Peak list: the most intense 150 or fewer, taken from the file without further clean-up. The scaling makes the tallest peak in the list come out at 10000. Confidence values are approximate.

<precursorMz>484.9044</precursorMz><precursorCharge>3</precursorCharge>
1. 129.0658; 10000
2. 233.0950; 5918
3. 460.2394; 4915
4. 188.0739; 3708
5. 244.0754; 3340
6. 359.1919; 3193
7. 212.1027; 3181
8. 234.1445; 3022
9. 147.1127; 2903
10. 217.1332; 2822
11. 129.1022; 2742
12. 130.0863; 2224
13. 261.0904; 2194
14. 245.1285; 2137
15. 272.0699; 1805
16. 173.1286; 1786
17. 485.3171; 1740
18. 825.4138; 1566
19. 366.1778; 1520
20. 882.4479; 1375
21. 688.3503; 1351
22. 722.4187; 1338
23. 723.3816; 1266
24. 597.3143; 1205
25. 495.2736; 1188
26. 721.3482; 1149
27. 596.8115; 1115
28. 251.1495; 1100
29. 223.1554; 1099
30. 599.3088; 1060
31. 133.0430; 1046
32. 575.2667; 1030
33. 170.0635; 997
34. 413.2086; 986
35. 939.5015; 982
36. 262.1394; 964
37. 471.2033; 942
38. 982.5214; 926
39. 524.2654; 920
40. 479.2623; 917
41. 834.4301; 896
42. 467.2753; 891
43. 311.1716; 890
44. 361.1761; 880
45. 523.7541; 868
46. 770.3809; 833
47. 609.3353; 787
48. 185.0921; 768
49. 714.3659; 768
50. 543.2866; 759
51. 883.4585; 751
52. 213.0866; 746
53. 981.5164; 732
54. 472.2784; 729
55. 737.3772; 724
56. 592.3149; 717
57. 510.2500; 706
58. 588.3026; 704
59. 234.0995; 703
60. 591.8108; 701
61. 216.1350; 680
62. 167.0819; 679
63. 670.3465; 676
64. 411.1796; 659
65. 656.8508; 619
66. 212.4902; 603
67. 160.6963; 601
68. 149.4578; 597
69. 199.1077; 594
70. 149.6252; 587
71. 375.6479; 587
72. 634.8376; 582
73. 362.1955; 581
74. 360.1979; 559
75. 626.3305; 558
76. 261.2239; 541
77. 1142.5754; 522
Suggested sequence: MEPNVC[Carbamidomethyl]IHLPDK, probability 99%
Modified residues: carbamidomethylation on C6
Molecular formula: C62H101N17O19S2
Calculated monoisotopic mass: 1451.6901 Da
Mass error: +0.9 ppm
Matched intensity: 33%
Backbone bonds with an ion: 9 of 11
Precursor neutral mass: 1451.691 Da
Residues the ladder does not order: M1-E2, P3-N4
Fragment annotation: y1-H2O+ 129.10; y1-NH3+ 130.09; C(cam) immonium 133.04; y1+ 147.11; a2+ 233.10; a2+ isotope 234.10; b2+ 261.09; y2+ 262.14; internal PNV 311.17; y3+ 359.19; y3+ isotope 360.20; internal C[Carbamidomethyl]IH 411.18; internal PNVC[Carbamidomethyl] 471.20; y4+ 472.28; internal VC[Carbamidomethyl]IH 510.25; internal C[Carbamidomethyl]IHL 524.27; y10-NH3++ 588.30; y10++ 596.81; y10++ isotope 597.31; y5+ 609.34; internal PNVC[Carbamidomethyl]IH 721.35; y6+ 722.42; y7+ 882.45; y7+ isotope 883.46; y8+ 981.52

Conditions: The digesting enzyme was trypsin. Data were collected with HCD fragmentation on Orbitrap Exploris 480.